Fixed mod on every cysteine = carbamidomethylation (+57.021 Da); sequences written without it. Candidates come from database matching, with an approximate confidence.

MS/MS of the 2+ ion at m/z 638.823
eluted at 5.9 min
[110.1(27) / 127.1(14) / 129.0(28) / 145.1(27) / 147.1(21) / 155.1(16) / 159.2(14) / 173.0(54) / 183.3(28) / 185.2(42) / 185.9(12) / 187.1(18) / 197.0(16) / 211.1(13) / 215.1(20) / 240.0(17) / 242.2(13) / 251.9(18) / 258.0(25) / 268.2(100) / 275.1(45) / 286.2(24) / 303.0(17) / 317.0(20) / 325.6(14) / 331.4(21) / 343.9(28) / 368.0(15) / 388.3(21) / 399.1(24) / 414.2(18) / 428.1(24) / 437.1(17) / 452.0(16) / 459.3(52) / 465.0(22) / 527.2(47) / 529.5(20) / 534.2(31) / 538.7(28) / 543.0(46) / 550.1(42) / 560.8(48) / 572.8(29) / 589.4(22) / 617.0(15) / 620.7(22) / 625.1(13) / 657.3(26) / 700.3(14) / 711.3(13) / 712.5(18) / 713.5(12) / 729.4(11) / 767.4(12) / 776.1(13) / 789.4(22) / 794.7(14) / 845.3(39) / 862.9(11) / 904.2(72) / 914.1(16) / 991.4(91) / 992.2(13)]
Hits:
1. ATISDTNDALQK | 0.99
Chemical formula: C52H89N15O22
Monoisotopic mass: 1275.6307 Da
Cleavages seen: 8 of 11
Precursor neutral mass: 1275.631 Da
Order not shown by the fragments: A1-T2, T6-D8
Peak assignments: 268.2 [b3-H2O+] | 991.4 [y9+] | 904.2 [y8+] | 173.0 [b2+] | 459.3 [y4+] | 275.1 [y2+] | 145.1 [a2+] | 286.2 [b3+] | 789.4 [y7+] | 388.3 [y3+] | 147.1 [y1+] | 155.1 [b2-H2O+]

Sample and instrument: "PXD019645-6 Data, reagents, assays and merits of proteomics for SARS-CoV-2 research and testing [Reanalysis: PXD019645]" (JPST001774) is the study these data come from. Cleavage enzyme: trypsin. The peptides were measured on Orbitrap Fusion Lumos. Fragment m/z values are accurate only to about 0.5.